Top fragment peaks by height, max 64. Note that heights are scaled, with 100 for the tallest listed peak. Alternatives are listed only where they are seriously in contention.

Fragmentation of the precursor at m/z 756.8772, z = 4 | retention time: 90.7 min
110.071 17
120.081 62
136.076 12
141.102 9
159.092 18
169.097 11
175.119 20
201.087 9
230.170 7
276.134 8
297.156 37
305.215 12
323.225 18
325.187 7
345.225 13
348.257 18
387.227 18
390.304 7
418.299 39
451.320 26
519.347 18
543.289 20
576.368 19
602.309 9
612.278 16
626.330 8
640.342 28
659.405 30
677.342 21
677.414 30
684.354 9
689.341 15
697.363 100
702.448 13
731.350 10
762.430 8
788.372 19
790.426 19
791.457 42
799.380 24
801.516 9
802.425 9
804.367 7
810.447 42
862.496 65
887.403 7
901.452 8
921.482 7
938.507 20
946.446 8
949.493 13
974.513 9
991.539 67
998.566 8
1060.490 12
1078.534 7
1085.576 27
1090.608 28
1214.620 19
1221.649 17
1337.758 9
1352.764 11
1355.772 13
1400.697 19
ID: [TMTpro]-ITGTNAEVM[Oxidation]PAQWEFQIGPC[Carbamidomethyl]EGIR
ID confidence: 95%
Lower-ranked matches: nothing close
Modifications: a TMTpro tag on the N-terminus, oxidation on M9 and carbamidomethylation on C20; Calculated mass: 3023.4806 Da; Precursor mass error: -0.3 ppm; Explained intensity: 45%; Cleavages seen: 13 of 23; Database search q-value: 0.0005; Stretches of unproven order: M9-Q16, P19-E21, G22-I23
Identified fragments:
110.071 17 n/a
120.081 62 imm. F
136.076 12 n/a
141.102 9 n/a
159.092 18 imm. W
169.097 11 n/a
175.119 20 y(1)
201.087 9 n/a
230.170 7 n/a
276.134 8 n/a
297.156 37 int. PAQ
305.215 12 cleaved tag
323.225 18 n/a
325.187 7 n/a
345.225 13 y(3)
348.257 18 n/a
387.227 18 n/a
390.304 7 a(1)
418.299 39 b(1)
451.320 26 n/a
519.347 18 b(2)
543.289 20 n/a
576.368 19 b(3)
602.309 9 n/a
612.278 16 int. PAQWE
626.330 8 n/a
640.342 28 n/a
659.405 30 b(4)-H2O
677.342 21 n/a
677.414 30 b(4)
684.354 9 n/a
689.341 15 n/a
697.363 100 n/a
702.448 13 n/a
731.350 10 y(6)
762.430 8 n/a
788.372 19 y(7)
790.426 19 n/a
791.457 42 b(5)
799.380 24 n/a
801.516 9 n/a
802.425 9 n/a
804.367 7 n/a
810.447 42 n/a
862.496 65 b(6)
887.403 7 n/a
901.452 8 y(8)
921.482 7 n/a
938.507 20 n/a
946.446 8 n/a
949.493 13 n/a
974.513 9 b(7)-NH3
991.539 67 b(7)
998.566 8 n/a
1060.490 12 n/a
1078.534 7 n/a
1085.576 27 n/a
1090.608 28 b(8)
1214.620 19 n/a
1221.649 17 n/a
1337.758 9 n/a
1352.764 11 n/a
1355.772 13 n/a
1400.697 19 n/a

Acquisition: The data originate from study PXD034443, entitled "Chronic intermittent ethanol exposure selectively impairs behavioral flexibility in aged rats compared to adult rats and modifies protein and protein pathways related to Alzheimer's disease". Sample from Rattus norvegicus. Sample details: material: hippocampus; time: aged (70 weeks old at start); tmt mix: ethanol gavage and water gavage rats; fraction: 1. Proteins were proteolysed with trypsin. The data come from Q Exactive HF.